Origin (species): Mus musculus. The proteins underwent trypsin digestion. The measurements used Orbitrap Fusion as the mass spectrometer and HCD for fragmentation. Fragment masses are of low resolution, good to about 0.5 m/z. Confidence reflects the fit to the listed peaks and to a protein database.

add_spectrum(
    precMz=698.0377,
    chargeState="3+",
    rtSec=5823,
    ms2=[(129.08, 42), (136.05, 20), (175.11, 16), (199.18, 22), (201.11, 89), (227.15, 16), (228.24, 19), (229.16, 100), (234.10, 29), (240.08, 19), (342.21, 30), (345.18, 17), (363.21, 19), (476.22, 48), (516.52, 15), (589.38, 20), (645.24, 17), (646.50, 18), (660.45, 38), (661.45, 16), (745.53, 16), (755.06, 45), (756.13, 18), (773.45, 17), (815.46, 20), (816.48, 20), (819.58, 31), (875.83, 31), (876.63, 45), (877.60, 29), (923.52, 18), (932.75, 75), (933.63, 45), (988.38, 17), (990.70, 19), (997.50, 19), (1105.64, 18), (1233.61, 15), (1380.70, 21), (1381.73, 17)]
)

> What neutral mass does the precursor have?
2091.091 Da. Working: subtract the proton mass 1.00728 from the m/z, then multiply by 3.

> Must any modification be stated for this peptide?
Negative.

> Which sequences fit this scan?
1. VELLEKFQDNCLALLESK: 0.99

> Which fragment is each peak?
mz,ion
229.16,b2
201.11,a2
932.75,y16 2+
476.22,y4
755.06,y13 2+
129.08,y1-H2O
660.45,y6
819.58,y14 2+
875.83,y15 2+
342.21,b3
234.10,y2
1380.70,y12
589.38,y5
997.50,y17 2+
228.24,b4 2+
363.21,y3
923.52,y16-H2O 2+
1105.64,y10
773.45,y7
345.18,y3-H2O
1381.73,y12 isotope
661.45,y6 isotope
1233.61,y11

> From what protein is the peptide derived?
Small kinetochore-associated protein (Knstrn, Q9D9Z1), residues 204 to 221.